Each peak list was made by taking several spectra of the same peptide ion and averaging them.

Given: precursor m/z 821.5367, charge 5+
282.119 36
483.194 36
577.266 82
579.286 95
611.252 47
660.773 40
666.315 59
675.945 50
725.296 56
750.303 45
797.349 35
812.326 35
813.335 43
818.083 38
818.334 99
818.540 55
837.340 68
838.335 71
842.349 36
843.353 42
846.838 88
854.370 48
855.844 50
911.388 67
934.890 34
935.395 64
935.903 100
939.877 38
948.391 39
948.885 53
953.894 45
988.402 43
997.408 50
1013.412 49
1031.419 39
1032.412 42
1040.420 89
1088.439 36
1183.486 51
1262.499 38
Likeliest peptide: HGSGSGQSSGFGHHESSSWQSSGYTQHGSGSGHSSSYEQH 0.90
Modified residues: none | Chemical formula: C168H231N57O66 | Calculated monoisotopic mass: 4102.6472 Da | Matched intensity: 48% | Protein match: Hornerin (HRNR, Q86YZ3) | Species: Homo sapiens
Peak labels: b3 (282.119); b6 (483.194); b7 (611.252); b14 2+ (660.773); b15 2+ (725.296); y6 (750.303); b17 2+ (812.326); y7 (837.340); y7 13C (838.335); y16 2+ (843.353); b18-H2O 2+ (846.838); b18 2+ (855.844); b19-H2O 2+ (939.877); b19 2+ (948.885); y9-H2O (1013.412); y9 (1031.419); y9 13C (1032.412); y20 2+ (1040.420); b13 (1183.486); y12 (1262.499)

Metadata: Organism of origin: Homo sapiens. Fragmentation | HCD.